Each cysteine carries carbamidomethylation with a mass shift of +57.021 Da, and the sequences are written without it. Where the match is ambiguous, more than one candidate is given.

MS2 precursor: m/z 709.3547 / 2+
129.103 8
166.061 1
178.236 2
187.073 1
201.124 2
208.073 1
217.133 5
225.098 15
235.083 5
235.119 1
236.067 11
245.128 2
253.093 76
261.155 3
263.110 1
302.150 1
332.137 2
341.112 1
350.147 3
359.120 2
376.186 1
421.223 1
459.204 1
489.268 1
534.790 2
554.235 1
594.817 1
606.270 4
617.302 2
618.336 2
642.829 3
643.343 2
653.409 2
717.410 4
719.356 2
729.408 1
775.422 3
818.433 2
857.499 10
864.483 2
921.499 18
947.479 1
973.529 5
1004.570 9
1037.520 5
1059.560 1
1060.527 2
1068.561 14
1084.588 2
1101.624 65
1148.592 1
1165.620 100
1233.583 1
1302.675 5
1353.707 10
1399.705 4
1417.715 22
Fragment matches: [(618.336, "y5"), (717.410, "y6 +V"), (864.483, "y7 +F"), (921.499, "y8 +G"), (1068.561, "y9 +F"), (534.790, "y9^2+"), (1165.620, "y10 +P"), (1302.675, "y11 +H"), (253.093, "b2 +DH"), (350.147, "b3 +P"), (554.235, "b5 +FG"), (129.103, "y1-H2O"), (653.409, "y6-CH4SO"), (857.499, "y8-CH4SO"), (1004.570, "y9-CH4SO"), (1101.624, "y10-CH4SO"), (1148.592, "y10-NH3"), (235.083, "b2-H2O"), (332.137, "b3-H2O"), (225.098, "a2"), (1417.715, "precursor"), (217.133, "internal-PF-CO"), (235.119, "internal-HP"), (245.128, "internal-PF"), (302.150, "internal-PFG")]
Candidate: DHPFGFVARPM(ox)K
Confidence: 99%
Share of listed intensity explained: 82%
Backbone bonds with an ion: 7 of 11
Protein: SFRICE_003562 (LOC118268950, A0A2H1VQQ8)
Protein's organism: Spodoptera frugiperda
Neutral mass: 1416.695 Da
Order not fixed by the main ion series: A8-K12

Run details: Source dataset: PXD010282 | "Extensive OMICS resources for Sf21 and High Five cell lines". The study's record names Spodoptera frugiperda and Trichoplusia ni. Recorded for this sample: strain: High Five; material: cells; extract: tryptic peptides, high pH reversed-phase prefractionated; method: MaxQuant Andromeda peak list, HCD FTMS. Proteins were digested with trypsin. Peaks come from MaxQuant's processed lists, in which most multiply charged fragments are given as 1+.